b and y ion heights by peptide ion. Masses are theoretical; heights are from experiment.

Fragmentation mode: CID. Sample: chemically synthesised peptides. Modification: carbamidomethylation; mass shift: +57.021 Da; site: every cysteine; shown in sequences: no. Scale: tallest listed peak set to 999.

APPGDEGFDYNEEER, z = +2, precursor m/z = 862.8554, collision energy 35
(266.150,7) (b3)
(304.162,29) (y2)
(323.171,11) (b4)
(433.204,30) (y3)
(438.198,45) (b5)
(477.694,6) (y7^2)
(562.247,30) (y4)
(567.241,52) (b6)
(579.739,1) (y9^2)
(624.262,30) (b7)
(676.290,78) (y5)
(701.773,5) (y11^2)
(730.284,5) (y12^2)
(771.331,64) (b8)
(778.810,784) (y13^2)
(827.337,999) (y14^2)
(839.353,227) (y6)
(886.358,82) (b9)
(954.380,135) (y7)
(1049.421,24) (b10)
(1101.448,63) (y8)
(1158.470,214) (y9)
(1163.464,16) (b11)
(1287.512,138) (y10)
(1292.507,14) (b12)
(1402.539,29) (y11)
(1421.549,33) (b13)
(1459.561,38) (y12)
(1550.592,16) (b14)
(1556.614,524) (y13)

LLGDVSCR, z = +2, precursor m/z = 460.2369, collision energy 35
(175.119,9) (y1)
(227.175,244) (b2)
(261.129,3) (y4^2)
(284.197,25) (b3)
(335.150,30) (y2)
(347.153,11) (y6^2)
(399.224,70) (b4)
(403.695,41) (y7^2)
(422.182,185) (y3)
(498.292,82) (b5)
(521.250,103) (y4)
(585.324,12) (b6)
(636.277,42) (y5)
(693.298,999) (y6)
(745.355,6) (b7)
(806.383,44) (y7)

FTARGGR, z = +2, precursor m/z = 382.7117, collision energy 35
(175.119,631) (y1)
(223.135,146) (y4^2)
(232.140,125) (y2)
(249.123,708) (b2)
(258.654,391) (y5^2)
(267.145,110) (b5^2)
(289.162,999) (y3)
(309.178,385) (y6^2)
(320.160,140) (b3)
(445.263,63) (y4)
(476.262,316) (b4)
(516.300,475) (y5)
(590.305,618) (b6)
(617.348,403) (y6)

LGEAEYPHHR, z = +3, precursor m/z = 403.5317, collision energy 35
(156.593,1) (y2^2)
(171.113,72) (b2)
(175.119,11) (y1)
(225.122,14) (y3^2)
(273.648,14) (y4^2)
(300.155,30) (b3)
(312.178,14) (y2)
(355.180,79) (y5^2)
(371.193,10) (b4)
(419.701,43) (y6^2)
(449.209,8) (b8^2)
(449.237,8) (y3)
(455.220,273) (y7^2)
(500.235,9) (b5)
(517.738,13) (b9^2)
(519.741,541) (y8^2)
(546.290,31) (y4)
(548.252,999) (y9^2)
(663.298,2) (b6)
(709.353,10) (y5)
(838.395,2) (y6)
(897.410,1) (b8)
(909.433,1) (y7)

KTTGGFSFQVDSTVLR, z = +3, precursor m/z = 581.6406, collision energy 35
(175.119,31) (y1)
(194.139,1) (y3^2)
(223.124,2) (b5^2)
(230.150,13) (b2)
(288.179,142) (y5^2)
(288.203,142) (y2)
(331.198,26) (b3)
(340.174,16) (b7^2)
(387.271,223) (y3)
(388.219,36) (b4)
(395.227,157) (y7^2)
(413.708,48) (b8^2)
(445.241,33) (b5)
(459.256,190) (y8^2)
(477.738,560) (b9^2)
(488.319,178) (y4)
(527.272,512) (b10^2)
(532.790,51) (y9^2)
(575.351,372) (y5)
(576.306,103) (y10^2)
(592.309,119) (b6)
(628.301,208) (b12^2)
(678.825,65) (b13^2)
(679.341,186) (b7)
(690.378,999) (y6)
(706.862,27) (y13^2)
(728.359,113) (b14^2)
(757.386,50) (y14^2)
(784.901,55) (b15^2)
(789.446,561) (y7)
(807.910,48) (y15^2)
(826.409,254) (b8)
(917.505,79) (y8)
(954.468,247) (b9)
(1053.536,32) (b10)
(1064.573,3) (y9)
(1151.605,2) (y10)
(1168.563,14) (b11)
(1255.595,1) (b12)

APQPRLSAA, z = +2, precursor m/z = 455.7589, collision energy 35
(161.092,30) (y2)
(169.097,59) (b2)
(248.124,12) (y3)
(297.156,67) (b3)
(332.200,5) (b6^2)
(361.208,10) (y4)
(371.714,73) (y7^2)
(375.716,70) (b7^2)
(394.208,5) (b4)
(411.235,363) (b8^2)
(420.240,998) (y8^2)
(517.309,12) (y5)
(550.310,15) (b5)
(614.362,999) (y6)
(663.394,28) (b6)
(742.421,278) (y7)
(750.426,61) (b7)
(821.463,31) (b8)
(839.473,10) (y8)

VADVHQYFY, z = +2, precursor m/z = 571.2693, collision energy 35
(171.113,26) (b2)
(182.081,277) (y1)
(286.140,40) (b3)
(325.666,3) (b6^2)
(329.150,486) (y2)
(379.169,2) (y5^2)
(385.208,9) (b4)
(407.198,26) (b7^2)
(480.732,504) (b8^2)
(486.217,13) (y7^2)
(492.213,20) (y3)
(521.735,21) (y8^2)
(522.267,71) (b5)
(620.271,37) (y4)
(650.326,57) (b6)
(757.330,49) (y5)
(813.389,662) (b7)
(856.399,36) (y6)
(960.457,999) (b8)
(971.426,223) (y7)
(1042.463,34) (y8)

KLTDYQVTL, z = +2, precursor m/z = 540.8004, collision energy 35
(233.150,503) (y2)
(242.186,18) (b2)
(311.166,5) (b5^2)
(332.218,88) (y3)
(343.234,35) (b3)
(375.195,18) (b6^2)
(424.729,90) (b7^2)
(458.261,59) (b4)
(460.277,138) (y4)
(475.253,869) (b8^2)
(621.324,174) (b5)
(623.340,47) (y5)
(738.367,36) (y6)
(749.383,215) (b6)
(839.415,29) (y7)
(848.451,999) (b7)
(949.499,392) (b8)

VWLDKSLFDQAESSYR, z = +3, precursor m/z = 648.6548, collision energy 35
(213.111,3) (y3^2)
(286.155,140) (b2)
(321.148,2) (y5^2)
(338.182,14) (y2)
(356.667,3) (y6^2)
(399.239,27) (b3)
(420.696,14) (y7^2)
(421.742,2) (b7^2)
(425.214,40) (y3)
(478.209,26) (y8^2)
(495.276,7) (b8^2)
(512.246,123) (y4)
(514.266,17) (b4)
(551.744,44) (y9^2)
(552.790,37) (b9^2)
(608.286,26) (y10^2)
(616.819,55) (b10^2)
(641.289,156) (y5)
(642.361,49) (b5)
(652.338,2) (b11^2)
(712.326,117) (y6)
(715.849,35) (y12^2)
(716.859,74) (b12^2)
(729.393,7) (b6)
(760.375,26) (b13^2)
(773.363,139) (y13^2)
(803.891,7) (b14^2)
(829.905,999) (y14^2)
(840.385,29) (y7)
(842.477,36) (b7)
(885.423,5) (b15^2)
(922.944,67) (y15^2)
(955.412,22) (y8)
(989.545,35) (b8)
(1102.480,8) (y9)
(1104.572,21) (b9)
(1232.631,6) (b10)
(1302.596,1) (y11)
(1303.668,4) (b11)